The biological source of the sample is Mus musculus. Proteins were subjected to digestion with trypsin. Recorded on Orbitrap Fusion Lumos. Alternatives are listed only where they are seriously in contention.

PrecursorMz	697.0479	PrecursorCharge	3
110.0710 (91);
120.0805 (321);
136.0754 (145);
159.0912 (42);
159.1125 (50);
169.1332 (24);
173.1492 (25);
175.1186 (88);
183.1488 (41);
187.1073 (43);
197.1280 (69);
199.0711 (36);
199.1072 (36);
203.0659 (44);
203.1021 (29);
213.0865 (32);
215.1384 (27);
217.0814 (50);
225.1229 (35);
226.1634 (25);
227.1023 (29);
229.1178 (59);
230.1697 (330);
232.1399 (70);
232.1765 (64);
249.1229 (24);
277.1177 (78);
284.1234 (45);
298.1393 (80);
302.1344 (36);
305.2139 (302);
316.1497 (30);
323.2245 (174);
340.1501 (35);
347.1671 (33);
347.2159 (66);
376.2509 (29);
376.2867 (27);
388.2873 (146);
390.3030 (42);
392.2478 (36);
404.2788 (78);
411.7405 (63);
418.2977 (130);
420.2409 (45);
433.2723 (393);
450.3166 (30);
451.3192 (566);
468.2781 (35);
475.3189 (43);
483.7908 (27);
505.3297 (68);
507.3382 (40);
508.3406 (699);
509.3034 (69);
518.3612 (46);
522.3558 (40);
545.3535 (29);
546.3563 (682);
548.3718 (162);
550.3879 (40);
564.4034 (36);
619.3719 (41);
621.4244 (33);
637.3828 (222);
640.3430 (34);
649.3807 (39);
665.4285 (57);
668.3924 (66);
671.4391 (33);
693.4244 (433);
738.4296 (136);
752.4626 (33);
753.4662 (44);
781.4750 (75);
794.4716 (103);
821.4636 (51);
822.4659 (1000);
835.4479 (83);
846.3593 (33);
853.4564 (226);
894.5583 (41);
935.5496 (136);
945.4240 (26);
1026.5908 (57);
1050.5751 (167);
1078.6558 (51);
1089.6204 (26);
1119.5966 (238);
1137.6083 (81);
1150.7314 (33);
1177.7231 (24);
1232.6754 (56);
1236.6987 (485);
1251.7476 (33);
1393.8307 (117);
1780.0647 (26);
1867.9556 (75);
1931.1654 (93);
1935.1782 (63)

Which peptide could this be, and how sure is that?
(+304.21)-QLFEIDSVDTEGK(+304.21)
Posterior probability: 99%

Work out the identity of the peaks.
y1+ at 451.32, y1++ at 226.16, y2+ at 508.34, y3+ at 637.38, y4+ at 738.43, y5+ at 853.46, b1+ at 433.27, b2+ at 546.36, b3+ at 693.42, b4+ at 822.47, b5+ at 935.55, b6+ at 1050.58, b7+ at 1137.61, y3-H2O+ at 619.37, y5-H2O+ at 835.45, b7-H2O+ at 1119.60, a2+ at 518.36, a3+ at 665.43, a4+ at 794.47, int(SV-CO) at 159.11, int(SV) at 187.11, int(DT-H2O) at 199.07, int(DS) at 203.07, int(DT) at 217.08, int(ID) at 229.12, int(FE-CO) at 249.12, int(FE) at 277.12, int(DSV-H2O) at 284.12, int(IDS-H2O) at 298.14, int(DSV) at 302.13, int(IDS) at 316.15, imm. F at 120.08, cleaved tag at 305.21